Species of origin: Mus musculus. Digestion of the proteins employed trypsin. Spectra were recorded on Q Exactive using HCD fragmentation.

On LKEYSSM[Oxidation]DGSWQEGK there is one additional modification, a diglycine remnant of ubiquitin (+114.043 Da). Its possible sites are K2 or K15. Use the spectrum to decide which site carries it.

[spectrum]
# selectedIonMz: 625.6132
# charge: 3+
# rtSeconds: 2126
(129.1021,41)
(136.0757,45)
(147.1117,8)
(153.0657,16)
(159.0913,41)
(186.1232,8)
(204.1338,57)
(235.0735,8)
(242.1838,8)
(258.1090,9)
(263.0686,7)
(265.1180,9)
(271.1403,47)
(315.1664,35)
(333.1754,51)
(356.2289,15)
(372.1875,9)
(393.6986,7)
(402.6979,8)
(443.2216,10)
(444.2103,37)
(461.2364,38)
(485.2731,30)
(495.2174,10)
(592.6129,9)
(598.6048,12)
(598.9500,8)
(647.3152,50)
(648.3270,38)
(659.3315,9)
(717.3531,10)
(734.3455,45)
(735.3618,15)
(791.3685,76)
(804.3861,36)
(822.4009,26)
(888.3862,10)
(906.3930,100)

The residue carrying it is K2: LK[GG]EYSSM[Oxidation]DGSWQEGK. y2 at 204.1338, y7 at 791.3685 and y8 at 906.3930: consistent with K2, not with K15.

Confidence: 0.99
Explained peaks: y1-H2O 129.1021 | immonium Y 136.0757 | y1 147.1117 | immonium W 159.0913 | y2-H2O 186.1232 | y2 204.1338 | internal SM[Oxidation] 235.0735 | internal QE 258.1090 | internal M[Oxidation]D 263.0686 | y3-H2O 315.1664 | y3 333.1754 | b2 356.2289 | internal K[GG]E 372.1875 | b6-H2O^2 402.6979 | y4-H2O 443.2216 | y4-NH3 444.2103 | y4 461.2364 | b3 485.2731 | y5 647.3152 | b4 648.3270 | b5-H2O 717.3531 | y6 734.3455 | b5 735.3618 | y7 791.3685 | b6-H2O 804.3861 | b6 822.4009 | y8-H2O 888.3862 | y8 906.3930